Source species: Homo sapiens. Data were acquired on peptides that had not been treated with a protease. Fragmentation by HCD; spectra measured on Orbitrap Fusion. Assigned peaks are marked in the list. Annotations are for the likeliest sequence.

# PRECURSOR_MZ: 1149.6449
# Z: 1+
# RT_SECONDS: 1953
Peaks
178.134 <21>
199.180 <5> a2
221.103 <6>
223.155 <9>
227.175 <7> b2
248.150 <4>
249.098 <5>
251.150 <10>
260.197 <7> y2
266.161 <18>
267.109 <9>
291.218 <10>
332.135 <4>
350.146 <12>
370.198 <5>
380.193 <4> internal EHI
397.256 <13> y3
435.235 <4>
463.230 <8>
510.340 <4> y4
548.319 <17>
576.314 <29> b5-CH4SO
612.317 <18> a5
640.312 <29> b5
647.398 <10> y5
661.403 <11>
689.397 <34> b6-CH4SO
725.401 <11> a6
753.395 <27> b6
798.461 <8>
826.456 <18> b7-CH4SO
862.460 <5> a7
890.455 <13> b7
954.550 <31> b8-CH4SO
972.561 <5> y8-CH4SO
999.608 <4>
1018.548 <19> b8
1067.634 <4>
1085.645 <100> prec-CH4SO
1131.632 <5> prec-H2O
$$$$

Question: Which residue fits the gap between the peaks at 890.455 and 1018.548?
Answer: The gap amounts to 128.093; the matching residue is lysine (K) at residue mass 128.095.

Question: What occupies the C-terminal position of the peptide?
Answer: The residue is leucine or isoleucine (L/I).

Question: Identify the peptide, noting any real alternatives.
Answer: ILM(+15.99)EHIHKL (confidence 99%)

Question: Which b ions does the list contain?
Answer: b2, b5, b6, b7 and b8.

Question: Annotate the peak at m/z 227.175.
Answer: Assignment for m/z 227.175: b2, i.e. the first 2 residues (IL), charge 1+.

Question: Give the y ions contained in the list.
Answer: y2, y3, y4 and y5.